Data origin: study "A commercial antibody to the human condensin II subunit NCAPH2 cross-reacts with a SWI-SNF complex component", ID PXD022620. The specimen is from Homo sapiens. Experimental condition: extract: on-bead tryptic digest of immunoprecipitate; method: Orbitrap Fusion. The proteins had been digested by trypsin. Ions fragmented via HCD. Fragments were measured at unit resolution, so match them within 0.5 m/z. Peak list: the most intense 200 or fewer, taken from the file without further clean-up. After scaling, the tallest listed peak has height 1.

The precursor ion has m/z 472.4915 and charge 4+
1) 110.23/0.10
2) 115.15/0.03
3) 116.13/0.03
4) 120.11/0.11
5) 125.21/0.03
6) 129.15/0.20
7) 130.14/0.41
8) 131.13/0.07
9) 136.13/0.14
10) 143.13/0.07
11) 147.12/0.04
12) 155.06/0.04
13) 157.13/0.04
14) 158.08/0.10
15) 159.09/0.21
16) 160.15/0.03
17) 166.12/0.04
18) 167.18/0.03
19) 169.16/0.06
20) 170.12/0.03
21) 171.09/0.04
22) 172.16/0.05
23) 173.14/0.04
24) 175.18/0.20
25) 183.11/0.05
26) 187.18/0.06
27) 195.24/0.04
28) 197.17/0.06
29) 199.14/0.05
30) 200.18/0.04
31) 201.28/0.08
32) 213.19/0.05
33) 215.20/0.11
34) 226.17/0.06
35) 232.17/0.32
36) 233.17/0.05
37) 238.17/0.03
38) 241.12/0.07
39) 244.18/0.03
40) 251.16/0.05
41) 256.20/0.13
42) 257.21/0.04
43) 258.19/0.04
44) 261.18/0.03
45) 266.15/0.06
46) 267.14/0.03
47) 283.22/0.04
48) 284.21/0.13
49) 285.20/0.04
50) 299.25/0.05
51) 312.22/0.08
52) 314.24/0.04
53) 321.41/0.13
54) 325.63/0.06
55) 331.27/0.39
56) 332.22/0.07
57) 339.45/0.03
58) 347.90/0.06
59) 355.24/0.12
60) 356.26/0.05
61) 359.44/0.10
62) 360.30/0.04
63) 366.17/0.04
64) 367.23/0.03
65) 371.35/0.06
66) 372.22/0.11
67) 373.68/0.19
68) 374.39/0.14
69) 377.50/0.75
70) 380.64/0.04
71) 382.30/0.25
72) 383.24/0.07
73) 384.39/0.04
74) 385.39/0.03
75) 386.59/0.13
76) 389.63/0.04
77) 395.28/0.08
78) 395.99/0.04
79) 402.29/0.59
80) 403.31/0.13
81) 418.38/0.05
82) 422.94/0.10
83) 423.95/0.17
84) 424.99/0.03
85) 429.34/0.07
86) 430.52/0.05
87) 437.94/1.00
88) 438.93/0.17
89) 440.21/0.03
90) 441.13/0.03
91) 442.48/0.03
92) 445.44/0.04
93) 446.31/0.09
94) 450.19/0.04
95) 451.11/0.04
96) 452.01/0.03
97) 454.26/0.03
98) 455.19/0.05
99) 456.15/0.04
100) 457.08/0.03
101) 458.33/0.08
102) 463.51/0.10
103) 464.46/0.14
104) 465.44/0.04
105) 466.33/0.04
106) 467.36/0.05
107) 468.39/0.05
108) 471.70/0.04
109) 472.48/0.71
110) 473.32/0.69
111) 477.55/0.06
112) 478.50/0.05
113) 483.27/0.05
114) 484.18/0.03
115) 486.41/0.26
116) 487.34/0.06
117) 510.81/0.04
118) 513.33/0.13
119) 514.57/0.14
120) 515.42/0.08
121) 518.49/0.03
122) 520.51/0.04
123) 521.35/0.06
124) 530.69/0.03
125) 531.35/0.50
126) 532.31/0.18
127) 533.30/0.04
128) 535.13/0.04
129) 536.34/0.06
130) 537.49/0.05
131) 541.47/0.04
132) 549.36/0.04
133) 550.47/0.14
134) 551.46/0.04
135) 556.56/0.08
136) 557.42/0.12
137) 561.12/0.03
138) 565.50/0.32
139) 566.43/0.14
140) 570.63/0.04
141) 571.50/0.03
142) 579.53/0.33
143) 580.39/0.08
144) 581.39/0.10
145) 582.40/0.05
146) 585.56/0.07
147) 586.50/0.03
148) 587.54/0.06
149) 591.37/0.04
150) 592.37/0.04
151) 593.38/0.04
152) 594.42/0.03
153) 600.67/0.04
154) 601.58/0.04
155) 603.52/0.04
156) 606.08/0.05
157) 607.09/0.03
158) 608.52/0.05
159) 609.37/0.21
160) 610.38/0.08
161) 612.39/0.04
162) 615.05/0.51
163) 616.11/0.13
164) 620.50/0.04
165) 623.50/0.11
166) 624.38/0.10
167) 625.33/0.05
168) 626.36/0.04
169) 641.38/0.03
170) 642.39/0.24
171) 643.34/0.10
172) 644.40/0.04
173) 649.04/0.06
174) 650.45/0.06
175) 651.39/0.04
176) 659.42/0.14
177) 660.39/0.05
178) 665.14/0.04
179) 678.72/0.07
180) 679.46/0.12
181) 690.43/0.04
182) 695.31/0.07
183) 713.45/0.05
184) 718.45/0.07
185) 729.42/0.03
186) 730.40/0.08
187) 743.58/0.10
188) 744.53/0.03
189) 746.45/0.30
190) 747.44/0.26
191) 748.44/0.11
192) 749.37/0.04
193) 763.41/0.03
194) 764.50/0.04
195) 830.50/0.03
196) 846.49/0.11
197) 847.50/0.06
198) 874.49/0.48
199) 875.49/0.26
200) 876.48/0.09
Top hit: RAAFYHQPWAQEAVGR (near certain, 99%)
PTMs: none
Molecular formula: C86H123N27O22
Error: +1.7 ppm
Explained intensity: 38%
Bonds covered: 13 of 15
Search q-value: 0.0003
Source protein: SWI/SNF-related matrix-associated actin-dependent regulator of chromatin subfamily D member 2 (SMARCD2, Q92925)
Position in protein: 494-509
Taxon: Homo sapiens
Observed mass: 1885.937 Da
Order not shown by the fragments: R1-A3
Marked peaks: 110.23 is H immonium, 120.11 is F immonium, 129.15 is a1, 136.13 is Y immonium, 159.09 is W immonium, 175.18 is y1, 215.20 is y2-NH3, 232.17 is y2, 299.25 is b3, 331.27 is y3, 402.29 is y4, 403.31 is y4 13C, 437.94 is b7²⁺, 446.31 is b4, 486.41 is b8²⁺, 513.33 is y5-H2O, 531.35 is y5, 532.31 is y5 13C, 579.53 is b9²⁺, 581.39 is a5, 609.37 is b5, 610.38 is b5 13C, 615.05 is b10²⁺, 642.39 is y6-NH3, 643.34 is y6-NH3 13C, 659.42 is y6, 660.39 is y6 13C, 730.40 is y7, 743.58 is b12²⁺, 746.45 is b6, 846.49 is a7, 874.49 is b7, 875.49 is b7 13C